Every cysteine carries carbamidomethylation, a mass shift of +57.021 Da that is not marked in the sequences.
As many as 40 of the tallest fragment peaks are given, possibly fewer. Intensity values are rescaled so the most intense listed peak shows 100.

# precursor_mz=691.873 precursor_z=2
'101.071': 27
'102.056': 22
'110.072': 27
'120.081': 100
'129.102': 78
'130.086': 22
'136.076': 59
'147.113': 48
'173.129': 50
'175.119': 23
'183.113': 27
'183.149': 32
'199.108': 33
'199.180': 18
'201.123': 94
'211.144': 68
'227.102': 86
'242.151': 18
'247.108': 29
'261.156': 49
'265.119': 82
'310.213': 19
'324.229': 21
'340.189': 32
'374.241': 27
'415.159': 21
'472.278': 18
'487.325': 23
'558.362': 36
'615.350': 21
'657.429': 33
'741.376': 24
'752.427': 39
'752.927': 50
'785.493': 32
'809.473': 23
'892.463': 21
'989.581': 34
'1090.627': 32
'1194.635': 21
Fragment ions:
| m/z | ion |
|---|---|
| 147.113 | y1 +K |
| 261.156 | y2 +N |
| 374.241 | y3 +L |
| 487.325 | y4 +L |
| 558.362 | y5 +A |
| 657.429 | y6 +V |
| 785.493 | y7 +Q |
| 989.581 | y9 +GF |
| 1090.627 | y10 +T |
| 129.102 | y1-H2O |
| 130.086 | y1-NH3 |
| 102.056 | a1 |
| 265.119 | a2 |
| 101.071 | imm(Q) |
| 120.081 | imm(F) |
| 136.076 | imm(Y) |
First choice: EYTGFQVALLNK (prob. 0.99)
Modified residues: none
Monoisotopic mass: 1381.7242 Da
Bonds covered: 9 of 11
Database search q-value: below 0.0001
Species: Homo sapiens
Precursor neutral mass: 1381.731 Da
Order not shown by the fragments: E1-Y2, G4-F5

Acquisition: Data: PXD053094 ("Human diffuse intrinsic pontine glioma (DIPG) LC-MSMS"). Species sampled: Homo sapiens. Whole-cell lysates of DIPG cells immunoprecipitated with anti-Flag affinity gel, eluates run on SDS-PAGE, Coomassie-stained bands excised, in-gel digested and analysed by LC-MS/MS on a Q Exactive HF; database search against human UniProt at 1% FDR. The sample: material: anti-Flag immunoprecipitate from whole-cell lysate; extract: Flag affinity pull-down, SDS-PAGE gel bands. Cleavage enzyme: trypsin. Instrument used: Q Exactive HF. Fragmentation used: HCD.